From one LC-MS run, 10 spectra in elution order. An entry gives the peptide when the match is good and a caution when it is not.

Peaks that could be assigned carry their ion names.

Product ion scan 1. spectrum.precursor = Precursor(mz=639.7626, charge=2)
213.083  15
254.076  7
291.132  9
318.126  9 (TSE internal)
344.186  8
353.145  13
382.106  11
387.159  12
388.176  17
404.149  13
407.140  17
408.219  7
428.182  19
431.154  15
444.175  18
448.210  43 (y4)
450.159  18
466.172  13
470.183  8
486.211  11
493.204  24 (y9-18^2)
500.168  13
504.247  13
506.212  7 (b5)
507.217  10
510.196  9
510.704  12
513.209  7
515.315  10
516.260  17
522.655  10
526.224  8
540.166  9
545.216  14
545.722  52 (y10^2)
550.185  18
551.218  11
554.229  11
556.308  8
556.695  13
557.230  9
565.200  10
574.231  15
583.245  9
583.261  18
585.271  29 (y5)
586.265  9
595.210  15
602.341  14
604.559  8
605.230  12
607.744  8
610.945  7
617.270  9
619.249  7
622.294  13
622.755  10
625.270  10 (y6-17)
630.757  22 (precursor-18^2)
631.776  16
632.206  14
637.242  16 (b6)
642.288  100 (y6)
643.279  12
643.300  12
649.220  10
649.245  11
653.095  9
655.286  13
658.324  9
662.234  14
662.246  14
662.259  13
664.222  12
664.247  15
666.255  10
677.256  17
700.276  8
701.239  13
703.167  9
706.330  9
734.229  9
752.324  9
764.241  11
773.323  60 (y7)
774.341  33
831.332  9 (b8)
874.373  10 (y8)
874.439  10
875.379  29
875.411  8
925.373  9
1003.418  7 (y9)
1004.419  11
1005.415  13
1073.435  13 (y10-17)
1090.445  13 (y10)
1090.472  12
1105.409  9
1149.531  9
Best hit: STSETMGHSADR
Confidence: very strong
Measured neutral mass: 1277.511 Da
Cleavage: one end was not made by the enzyme

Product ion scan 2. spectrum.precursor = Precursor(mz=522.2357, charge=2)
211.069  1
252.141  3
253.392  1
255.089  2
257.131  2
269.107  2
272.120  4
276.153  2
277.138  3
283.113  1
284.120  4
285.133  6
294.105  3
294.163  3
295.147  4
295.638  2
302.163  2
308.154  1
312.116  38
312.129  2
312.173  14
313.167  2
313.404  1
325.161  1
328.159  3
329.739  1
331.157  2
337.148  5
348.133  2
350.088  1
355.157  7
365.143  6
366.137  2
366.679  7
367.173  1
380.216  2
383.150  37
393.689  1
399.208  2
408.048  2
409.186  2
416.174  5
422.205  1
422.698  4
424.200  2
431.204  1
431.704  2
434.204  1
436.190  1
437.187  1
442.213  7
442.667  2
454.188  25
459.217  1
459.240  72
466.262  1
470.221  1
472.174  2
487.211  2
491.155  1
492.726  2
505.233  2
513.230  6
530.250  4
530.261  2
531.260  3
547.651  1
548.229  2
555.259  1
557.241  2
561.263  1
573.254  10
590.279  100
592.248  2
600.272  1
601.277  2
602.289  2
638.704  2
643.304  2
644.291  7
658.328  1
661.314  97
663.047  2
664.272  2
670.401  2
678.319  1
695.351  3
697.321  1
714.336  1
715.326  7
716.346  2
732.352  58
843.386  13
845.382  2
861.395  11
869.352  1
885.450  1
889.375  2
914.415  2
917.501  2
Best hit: not identified
Measured neutral mass: 1042.457 Da

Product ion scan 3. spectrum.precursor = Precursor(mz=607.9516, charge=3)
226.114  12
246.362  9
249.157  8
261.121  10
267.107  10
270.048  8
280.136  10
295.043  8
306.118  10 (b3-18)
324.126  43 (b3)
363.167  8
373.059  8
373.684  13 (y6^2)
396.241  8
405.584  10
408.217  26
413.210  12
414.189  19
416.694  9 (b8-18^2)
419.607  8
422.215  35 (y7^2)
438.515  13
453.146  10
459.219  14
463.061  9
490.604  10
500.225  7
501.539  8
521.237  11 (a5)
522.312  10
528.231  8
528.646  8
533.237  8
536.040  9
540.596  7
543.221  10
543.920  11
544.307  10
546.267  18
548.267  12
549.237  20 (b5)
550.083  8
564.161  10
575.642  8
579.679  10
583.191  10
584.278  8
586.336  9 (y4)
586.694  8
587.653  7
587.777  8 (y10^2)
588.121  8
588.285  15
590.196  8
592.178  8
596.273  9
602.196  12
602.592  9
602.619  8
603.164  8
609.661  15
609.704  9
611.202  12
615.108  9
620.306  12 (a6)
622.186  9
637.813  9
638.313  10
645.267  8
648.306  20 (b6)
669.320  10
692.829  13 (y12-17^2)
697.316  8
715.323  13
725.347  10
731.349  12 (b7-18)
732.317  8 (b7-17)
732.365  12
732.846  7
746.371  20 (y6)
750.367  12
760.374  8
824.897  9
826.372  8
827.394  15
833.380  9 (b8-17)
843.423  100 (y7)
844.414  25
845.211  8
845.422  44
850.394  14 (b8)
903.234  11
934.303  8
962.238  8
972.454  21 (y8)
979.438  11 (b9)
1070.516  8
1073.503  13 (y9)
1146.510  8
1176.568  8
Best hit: GEHPQVTTEPCGPWKR
Confidence: very strong
Measured neutral mass: 1820.833 Da

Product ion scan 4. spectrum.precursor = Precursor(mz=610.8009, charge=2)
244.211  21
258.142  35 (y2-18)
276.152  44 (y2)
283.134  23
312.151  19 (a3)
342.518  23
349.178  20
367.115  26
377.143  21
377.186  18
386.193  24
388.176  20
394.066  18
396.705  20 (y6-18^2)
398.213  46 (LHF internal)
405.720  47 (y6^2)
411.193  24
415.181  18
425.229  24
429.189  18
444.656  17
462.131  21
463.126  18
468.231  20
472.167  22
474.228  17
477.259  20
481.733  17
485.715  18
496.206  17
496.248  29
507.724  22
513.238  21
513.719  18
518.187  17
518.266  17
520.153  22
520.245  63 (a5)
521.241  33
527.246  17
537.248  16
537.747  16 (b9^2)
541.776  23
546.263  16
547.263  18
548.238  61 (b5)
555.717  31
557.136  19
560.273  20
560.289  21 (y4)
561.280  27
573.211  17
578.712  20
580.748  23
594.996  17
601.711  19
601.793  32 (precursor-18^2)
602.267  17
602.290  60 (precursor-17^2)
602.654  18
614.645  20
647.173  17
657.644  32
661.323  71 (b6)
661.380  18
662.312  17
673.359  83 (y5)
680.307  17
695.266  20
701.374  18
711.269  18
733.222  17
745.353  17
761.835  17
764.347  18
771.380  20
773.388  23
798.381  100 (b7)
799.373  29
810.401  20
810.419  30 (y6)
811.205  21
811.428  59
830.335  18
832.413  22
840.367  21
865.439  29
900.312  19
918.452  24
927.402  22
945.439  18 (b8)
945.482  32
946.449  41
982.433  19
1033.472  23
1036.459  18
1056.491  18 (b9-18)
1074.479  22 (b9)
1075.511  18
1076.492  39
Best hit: [-18.0106]-EDLAHLHFEK
Confidence: weak
Measured neutral mass: 1219.587 Da

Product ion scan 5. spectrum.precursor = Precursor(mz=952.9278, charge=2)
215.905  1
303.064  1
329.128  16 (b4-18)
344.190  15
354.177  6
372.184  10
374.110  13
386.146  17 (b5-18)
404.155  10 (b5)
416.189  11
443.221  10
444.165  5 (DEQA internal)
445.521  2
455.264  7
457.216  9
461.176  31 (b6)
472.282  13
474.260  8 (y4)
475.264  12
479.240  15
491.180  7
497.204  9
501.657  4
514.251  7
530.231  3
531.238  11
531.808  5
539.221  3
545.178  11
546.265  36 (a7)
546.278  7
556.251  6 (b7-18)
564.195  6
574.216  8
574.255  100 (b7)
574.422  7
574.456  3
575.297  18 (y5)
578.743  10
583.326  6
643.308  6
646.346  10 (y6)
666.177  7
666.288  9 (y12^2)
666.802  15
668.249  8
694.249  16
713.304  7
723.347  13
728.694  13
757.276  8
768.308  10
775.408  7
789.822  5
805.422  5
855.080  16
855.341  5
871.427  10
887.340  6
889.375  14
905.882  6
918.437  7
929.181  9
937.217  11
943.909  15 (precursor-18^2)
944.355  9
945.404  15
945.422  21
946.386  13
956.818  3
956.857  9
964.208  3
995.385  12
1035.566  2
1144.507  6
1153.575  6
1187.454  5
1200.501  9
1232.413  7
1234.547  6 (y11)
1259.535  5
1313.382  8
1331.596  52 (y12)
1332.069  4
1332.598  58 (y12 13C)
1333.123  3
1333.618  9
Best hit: MASGGGIPTDDEQATGLER
Confidence: moderate
Measured neutral mass: 1903.841 Da

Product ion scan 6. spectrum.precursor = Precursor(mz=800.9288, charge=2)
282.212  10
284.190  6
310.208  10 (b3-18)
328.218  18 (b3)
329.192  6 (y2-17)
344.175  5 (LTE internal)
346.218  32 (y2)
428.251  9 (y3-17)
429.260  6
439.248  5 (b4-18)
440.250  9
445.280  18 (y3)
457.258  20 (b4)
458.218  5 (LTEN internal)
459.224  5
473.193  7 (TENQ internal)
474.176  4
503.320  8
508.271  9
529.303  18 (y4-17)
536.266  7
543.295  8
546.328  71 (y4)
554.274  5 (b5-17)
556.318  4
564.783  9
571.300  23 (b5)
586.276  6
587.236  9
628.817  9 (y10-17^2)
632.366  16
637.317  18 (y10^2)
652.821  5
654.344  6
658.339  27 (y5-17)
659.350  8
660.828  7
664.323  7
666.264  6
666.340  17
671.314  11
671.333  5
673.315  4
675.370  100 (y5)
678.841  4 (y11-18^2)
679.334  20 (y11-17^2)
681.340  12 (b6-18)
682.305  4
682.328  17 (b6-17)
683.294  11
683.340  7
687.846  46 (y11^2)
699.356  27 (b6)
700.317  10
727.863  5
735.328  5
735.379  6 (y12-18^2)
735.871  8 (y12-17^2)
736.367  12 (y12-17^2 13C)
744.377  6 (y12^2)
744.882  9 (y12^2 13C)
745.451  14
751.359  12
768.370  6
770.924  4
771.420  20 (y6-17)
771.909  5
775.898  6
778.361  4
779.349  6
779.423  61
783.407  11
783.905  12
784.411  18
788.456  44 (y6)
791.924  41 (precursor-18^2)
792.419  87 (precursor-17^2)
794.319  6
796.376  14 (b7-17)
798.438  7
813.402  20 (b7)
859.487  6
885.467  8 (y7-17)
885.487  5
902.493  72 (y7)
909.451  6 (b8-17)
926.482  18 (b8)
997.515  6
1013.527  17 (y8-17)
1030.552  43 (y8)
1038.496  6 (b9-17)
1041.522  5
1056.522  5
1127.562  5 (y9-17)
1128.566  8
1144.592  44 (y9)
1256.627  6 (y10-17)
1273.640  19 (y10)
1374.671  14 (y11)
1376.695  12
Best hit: LLTENQNLETVK[+43.0058]R
Confidence: moderate
Measured neutral mass: 1599.843 Da

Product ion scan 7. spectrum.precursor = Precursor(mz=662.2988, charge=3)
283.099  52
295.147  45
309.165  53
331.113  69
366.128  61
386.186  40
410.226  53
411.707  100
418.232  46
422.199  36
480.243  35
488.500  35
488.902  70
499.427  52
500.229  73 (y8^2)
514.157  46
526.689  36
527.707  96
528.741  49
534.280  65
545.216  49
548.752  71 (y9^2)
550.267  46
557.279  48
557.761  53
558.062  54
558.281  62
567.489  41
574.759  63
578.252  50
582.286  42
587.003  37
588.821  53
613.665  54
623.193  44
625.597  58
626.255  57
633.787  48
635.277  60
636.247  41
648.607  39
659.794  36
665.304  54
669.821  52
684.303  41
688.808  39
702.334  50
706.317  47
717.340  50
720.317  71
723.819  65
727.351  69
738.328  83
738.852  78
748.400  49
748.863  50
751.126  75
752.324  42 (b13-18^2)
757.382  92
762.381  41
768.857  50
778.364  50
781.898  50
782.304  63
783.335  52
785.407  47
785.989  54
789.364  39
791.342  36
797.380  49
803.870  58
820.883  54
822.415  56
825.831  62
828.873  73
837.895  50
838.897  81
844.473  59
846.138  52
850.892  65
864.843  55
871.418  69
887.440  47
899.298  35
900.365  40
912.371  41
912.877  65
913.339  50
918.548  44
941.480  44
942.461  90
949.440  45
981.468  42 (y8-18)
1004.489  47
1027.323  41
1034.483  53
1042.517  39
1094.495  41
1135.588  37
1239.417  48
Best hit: DKAELESDPPYM[+15.9949]EMKGK selected as M+1
Confidence: very weak
Other contenders: DKAELESDPPYMEM[+15.9949]KGK selected as M+1 (very weak); GM[+15.9949]TC[+57.0215]ASC[+57.0215]VSNIERNLQK selected as M+1 (very weak)
Measured neutral mass: 1983.875 Da (M+1 peak)

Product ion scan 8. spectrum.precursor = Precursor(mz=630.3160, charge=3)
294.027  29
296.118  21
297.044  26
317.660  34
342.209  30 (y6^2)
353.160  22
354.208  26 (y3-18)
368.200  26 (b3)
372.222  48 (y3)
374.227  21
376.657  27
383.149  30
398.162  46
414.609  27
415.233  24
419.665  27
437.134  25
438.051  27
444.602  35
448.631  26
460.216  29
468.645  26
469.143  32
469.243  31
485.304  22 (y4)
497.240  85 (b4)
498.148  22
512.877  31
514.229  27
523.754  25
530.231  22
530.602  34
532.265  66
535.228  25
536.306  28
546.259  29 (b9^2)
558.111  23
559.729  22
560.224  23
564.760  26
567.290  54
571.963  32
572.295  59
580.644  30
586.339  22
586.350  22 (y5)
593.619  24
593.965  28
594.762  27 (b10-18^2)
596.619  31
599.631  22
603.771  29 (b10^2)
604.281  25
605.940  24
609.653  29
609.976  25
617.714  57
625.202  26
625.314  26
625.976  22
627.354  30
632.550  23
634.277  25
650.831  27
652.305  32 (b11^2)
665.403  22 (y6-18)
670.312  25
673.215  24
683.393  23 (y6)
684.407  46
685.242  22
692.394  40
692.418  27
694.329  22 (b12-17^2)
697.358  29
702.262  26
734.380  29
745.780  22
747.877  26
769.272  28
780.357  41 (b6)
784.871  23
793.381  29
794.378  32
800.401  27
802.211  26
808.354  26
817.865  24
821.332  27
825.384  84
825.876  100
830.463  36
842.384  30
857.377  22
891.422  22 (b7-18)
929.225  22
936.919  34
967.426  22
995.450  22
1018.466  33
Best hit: RNPEPWET[-18.0106]VDPTIPQK
Confidence: very weak
Other contenders: RNPEPWE[-18.0106]TVDPTIPQK (very weak); RNPEPWETVD[-18.0106]PTIPQK (very weak)
The fragments leave the site open.
Measured neutral mass: 1887.926 Da

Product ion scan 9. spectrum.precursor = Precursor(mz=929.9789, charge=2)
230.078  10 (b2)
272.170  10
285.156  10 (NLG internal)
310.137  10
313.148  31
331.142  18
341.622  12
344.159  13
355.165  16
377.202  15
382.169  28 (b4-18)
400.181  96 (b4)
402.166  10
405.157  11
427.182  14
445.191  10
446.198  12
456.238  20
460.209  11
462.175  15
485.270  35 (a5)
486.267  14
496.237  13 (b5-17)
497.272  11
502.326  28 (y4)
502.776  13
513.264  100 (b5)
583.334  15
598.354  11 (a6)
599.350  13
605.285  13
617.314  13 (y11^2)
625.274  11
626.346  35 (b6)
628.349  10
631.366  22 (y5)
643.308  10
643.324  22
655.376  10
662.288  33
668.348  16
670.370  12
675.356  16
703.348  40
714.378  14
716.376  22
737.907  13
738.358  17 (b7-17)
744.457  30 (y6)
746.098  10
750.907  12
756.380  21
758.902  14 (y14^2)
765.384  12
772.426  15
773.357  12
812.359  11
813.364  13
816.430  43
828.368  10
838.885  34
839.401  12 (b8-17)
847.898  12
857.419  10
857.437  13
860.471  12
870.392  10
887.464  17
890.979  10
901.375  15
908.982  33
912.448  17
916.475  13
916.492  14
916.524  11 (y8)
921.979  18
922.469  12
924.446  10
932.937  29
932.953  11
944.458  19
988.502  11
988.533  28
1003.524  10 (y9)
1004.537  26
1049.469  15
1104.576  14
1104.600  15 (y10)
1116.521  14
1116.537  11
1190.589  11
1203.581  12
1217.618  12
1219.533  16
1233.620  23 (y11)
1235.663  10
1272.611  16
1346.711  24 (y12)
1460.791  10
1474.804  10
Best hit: DNLGIIETSGDIEKLAK[+43.0058]
Confidence: weak
Other contenders: DNLGIIETSGDIEK[+43.0058]LAK (very weak)
The fragments leave the site open.
Measured neutral mass: 1857.943 Da

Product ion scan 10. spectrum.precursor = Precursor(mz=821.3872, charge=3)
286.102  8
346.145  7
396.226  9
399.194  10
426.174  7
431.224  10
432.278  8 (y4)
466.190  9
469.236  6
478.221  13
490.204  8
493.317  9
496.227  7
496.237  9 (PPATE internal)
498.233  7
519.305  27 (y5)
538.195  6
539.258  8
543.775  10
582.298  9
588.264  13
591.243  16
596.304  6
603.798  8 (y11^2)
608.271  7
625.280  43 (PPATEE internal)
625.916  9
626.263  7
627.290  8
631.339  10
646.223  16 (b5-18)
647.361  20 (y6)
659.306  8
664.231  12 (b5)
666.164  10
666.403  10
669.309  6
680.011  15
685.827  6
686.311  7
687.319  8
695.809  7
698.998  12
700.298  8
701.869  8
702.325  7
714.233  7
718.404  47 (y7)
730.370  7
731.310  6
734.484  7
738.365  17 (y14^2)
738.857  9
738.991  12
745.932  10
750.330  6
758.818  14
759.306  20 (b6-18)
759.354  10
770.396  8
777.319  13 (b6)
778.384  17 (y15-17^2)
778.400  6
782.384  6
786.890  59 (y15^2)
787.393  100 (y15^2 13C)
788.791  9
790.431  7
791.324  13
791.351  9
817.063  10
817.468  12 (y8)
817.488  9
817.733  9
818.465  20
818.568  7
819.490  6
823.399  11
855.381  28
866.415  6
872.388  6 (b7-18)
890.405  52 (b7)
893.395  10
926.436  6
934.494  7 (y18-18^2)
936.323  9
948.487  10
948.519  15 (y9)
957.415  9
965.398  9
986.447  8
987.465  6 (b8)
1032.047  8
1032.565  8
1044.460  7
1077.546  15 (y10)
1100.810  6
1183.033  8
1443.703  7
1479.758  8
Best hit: C[+57.0215]TEWSLLPPATEEMVAQSSVVK
Confidence: strong
Measured neutral mass: 2461.140 Da
Cleavage: one end was not made by the enzyme

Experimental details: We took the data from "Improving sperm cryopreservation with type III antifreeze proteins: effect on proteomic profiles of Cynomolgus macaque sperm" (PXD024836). Conditions of this sample: organism: Macaca fascicularis; material: sperm. Protease for the digest: trypsin. The measurements were made on timsTOF Pro.